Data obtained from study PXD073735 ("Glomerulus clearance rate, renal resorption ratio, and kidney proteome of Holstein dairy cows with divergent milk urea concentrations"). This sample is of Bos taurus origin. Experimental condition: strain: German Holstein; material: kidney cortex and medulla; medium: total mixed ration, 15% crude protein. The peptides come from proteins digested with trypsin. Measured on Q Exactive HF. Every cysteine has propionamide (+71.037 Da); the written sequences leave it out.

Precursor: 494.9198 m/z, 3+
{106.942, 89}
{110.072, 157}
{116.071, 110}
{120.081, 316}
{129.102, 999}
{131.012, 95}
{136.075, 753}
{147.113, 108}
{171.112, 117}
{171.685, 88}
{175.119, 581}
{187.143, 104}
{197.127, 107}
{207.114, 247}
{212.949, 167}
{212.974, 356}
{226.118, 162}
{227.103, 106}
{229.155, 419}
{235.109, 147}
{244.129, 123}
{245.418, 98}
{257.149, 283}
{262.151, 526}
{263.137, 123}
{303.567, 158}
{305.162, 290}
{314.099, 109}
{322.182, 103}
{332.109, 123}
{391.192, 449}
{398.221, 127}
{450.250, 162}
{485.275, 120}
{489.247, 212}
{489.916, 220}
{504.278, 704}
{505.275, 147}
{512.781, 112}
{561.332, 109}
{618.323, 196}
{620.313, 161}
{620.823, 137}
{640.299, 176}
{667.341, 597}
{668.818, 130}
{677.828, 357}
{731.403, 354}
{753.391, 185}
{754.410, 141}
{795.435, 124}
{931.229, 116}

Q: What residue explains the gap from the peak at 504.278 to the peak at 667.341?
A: Between the peaks lies a gap of 163.063, matching tyrosine (Y), for which the residue mass is 163.063.

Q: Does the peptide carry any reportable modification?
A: No modification to report.

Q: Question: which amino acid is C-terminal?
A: That is arginine (R).

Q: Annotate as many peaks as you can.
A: 175.119 [y1 +R], 262.151 [y2 +S], 391.192 [y3 +E], 504.278 [y4 +L], 667.341 [y5 +Y], 795.435 [y6 +K], 398.221 [y6 2+], 620.313 [y10 2+], 677.828 [y11 2+ +D], 244.129 [b2 +KD], 668.818 [y11-H2O 2+], 226.118 [b2-H2O], 227.103 [b2-NH3], 489.247 [parent-NH3 3+], 314.099 [DSE-H2O internal], 332.109 [DSE internal], 136.075 [Y immonium]

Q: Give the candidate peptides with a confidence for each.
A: KDSELDKYLESR, probability 99%

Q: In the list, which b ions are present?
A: b2.

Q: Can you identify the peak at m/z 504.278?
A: The signal at m/z 504.278 corresponds to y4, namely the last 4 residues (LESR), charge 1+.

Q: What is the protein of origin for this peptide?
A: Protein phosphatase 1B (PPM1B, O62830), residues 308 to 319.